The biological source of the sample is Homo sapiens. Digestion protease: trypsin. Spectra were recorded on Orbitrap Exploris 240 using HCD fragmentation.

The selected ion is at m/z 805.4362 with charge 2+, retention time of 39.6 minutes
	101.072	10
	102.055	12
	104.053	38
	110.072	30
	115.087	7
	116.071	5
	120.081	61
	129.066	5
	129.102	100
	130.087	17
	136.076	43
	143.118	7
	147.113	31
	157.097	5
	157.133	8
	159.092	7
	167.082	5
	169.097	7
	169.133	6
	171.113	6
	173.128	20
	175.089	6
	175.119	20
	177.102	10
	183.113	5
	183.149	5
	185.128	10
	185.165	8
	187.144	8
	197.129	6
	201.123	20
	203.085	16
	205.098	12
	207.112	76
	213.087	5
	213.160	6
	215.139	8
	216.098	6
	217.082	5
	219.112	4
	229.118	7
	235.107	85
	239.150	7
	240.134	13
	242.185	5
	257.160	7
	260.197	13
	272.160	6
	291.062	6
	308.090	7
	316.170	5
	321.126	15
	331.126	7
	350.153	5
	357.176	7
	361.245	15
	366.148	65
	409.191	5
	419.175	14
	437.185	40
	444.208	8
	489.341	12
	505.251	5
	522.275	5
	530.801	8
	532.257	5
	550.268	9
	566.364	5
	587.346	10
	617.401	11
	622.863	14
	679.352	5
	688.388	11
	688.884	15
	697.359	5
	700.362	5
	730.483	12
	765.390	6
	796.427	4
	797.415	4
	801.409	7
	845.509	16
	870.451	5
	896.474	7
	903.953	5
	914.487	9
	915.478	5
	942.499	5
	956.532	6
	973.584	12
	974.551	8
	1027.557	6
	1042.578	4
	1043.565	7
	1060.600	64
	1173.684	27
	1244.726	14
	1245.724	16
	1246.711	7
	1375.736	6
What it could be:
1. SFMALSQDIQKTIK, almost certain
PTMs: none | Share of listed intensity explained: 72% | Bond coverage: 11 of 13 | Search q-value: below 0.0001 | Protein's organism: Homo sapiens
Explained peaks: 101.072 is Imm-Q | 104.053 is Imm-M | 120.081 is Imm-F | 129.102 is y1-H2O | 130.087 is y1-NH3 | 147.113 is y1 | 157.133 is AL-CO internal | 173.128 is LS-CO internal | 175.089 is MA-CO internal | 183.113 is LS-H2O internal | 185.128 is AL internal | 187.144 is TI-CO internal | 197.129 is TI-H2O internal | 201.123 is LS internal | 203.085 is MA internal | 207.112 is a2 | 215.139 is TI internal | 216.098 is SQ internal | 229.118 is DI internal | 235.107 is b2 | 242.185 is y2-H2O | 257.160 is QK internal | 260.197 is y2 | 272.160 is ALS internal | 316.170 is MAL internal | 331.126 is SQD internal | 350.153 is FMA internal | 357.176 is QDI internal | 361.245 is y3 | 366.148 is b3 | 409.191 is a4 | 419.175 is b4-H2O | 437.185 is b4 | 444.208 is LSQD internal | 489.341 is y4 | 522.275 is a5 | 530.801 is y9(2+) | 532.257 is b5-H2O | 550.268 is b5 | 587.346 is y10(2+) | 617.401 is y5 | 622.863 is y11(2+) | 688.388 is y12(2+) | 688.884 is y12(2+) 13C | 730.483 is y6 | 796.427 is p-H2O(2+) | 845.509 is y7 | 956.532 is y8-NH3 | 1042.578 is y9-H2O | 1043.565 is y9-NH3 | 1060.600 is y9 | 1173.684 is y10 | 1244.726 is y11 | 1245.724 is y11 13C